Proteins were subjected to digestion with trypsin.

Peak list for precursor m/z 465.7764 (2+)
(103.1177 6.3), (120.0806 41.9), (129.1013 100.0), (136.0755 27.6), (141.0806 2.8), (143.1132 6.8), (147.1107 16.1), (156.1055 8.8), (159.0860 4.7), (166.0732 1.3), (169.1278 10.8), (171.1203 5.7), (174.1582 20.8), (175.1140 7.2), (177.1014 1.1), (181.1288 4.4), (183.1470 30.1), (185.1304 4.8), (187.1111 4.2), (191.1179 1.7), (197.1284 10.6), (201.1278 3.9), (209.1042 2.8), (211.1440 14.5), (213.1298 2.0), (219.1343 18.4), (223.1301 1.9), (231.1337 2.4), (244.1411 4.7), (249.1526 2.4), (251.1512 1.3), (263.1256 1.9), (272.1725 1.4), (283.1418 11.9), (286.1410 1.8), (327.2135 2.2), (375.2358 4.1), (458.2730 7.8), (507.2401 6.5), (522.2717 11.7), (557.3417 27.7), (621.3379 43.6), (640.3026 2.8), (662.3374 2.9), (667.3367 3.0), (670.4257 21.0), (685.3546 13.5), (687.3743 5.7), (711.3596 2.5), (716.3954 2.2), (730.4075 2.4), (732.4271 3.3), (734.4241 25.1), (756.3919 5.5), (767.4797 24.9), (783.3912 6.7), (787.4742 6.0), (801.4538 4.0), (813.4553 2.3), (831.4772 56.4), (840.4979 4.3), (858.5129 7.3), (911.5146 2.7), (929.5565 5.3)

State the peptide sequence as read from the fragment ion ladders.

The precursor is at m/z 465.7764, its charge is 2+, and its neutral mass is 929.538 Da.

The y ladder begins at 19.018 (water plus a proton) and is read from the C-terminus:
y? 375.2358: +356.2180 = residues left unassigned
y? 522.2717: +147.0359 = M(+15.99)
y? 621.3379: +99.0662 = V
y? 734.4241: +113.0862 = L/I
y? 831.4772: +97.0531 = P
The last y ion falls 99.07 short of MH+, which corresponds to V

That gives VPLVM(+15.99)<gap 356.2180>; these steps do not settle the rest. Leu and Ile weigh the same, so both are written L.

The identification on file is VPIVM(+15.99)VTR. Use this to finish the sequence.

356.2180 Da is VTR, whose residues add up to 356.217.
Whole peptide: calculated 929.537 Da, measured 929.538.

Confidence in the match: 0.99
Matched peaks:
| m/z | ion |
|---|---|
| 197.13 | b2 |
| 375.24 | y3 |
| 458.27 | y4-CH4SO |
| 522.27 | y4 |
| 557.34 | y5-CH4SO |
| 621.34 | y5 |
| 670.43 | y6-CH4SO |
| 734.42 | y6 |
| 767.48 | y7-CH4SO |
| 831.48 | y7 |